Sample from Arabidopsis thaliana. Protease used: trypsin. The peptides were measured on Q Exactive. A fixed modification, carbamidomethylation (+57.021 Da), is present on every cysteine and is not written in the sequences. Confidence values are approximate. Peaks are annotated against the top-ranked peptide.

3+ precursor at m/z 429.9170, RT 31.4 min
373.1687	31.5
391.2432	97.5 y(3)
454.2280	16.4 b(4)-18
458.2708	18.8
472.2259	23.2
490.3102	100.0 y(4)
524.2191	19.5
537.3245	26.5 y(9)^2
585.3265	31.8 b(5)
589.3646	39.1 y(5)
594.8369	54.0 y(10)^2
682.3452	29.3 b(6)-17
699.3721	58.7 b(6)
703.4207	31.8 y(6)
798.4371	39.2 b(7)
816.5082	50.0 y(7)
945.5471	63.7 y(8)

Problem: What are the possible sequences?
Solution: VDKELNVVMIK
Match confidence: firm, 99%
Alternative assignments: none in contention